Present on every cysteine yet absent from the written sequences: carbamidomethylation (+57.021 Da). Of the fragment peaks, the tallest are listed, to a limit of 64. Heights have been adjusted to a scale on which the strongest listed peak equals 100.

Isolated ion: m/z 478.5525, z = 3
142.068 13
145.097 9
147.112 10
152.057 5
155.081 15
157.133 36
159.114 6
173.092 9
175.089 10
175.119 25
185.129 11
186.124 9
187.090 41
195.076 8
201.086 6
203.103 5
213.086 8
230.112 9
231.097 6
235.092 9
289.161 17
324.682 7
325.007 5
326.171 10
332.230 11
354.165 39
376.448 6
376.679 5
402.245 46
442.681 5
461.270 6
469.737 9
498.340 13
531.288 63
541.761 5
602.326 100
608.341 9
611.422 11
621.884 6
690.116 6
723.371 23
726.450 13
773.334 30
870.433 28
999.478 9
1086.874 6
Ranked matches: {"MMATEFDFEGKK": 0.90}
Mods: none
Elemental formula: C63H96N14O20S2
Monoisotopic mass: 1432.6367 Da
Precursor error: -0.7 ppm
Explained intensity: 15%
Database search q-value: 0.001
Species: Caenorhabditis elegans
Observed mass: 1432.636 Da
Ions assigned:
147.112	y1
235.092	a2
332.230	y3
461.270	y4
541.761	y9-H2O 2+
608.341	y5
723.371	y6
870.433	y7
999.478	y8

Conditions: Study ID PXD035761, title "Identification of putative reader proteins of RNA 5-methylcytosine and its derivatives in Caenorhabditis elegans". The sample material stems from Caenorhabditis elegans. Protease: trypsin. Spectra from Q Exactive. These are deconvoluted peaks, so an ion of higher charge, the precursor included, can appear at its 1+ m/z.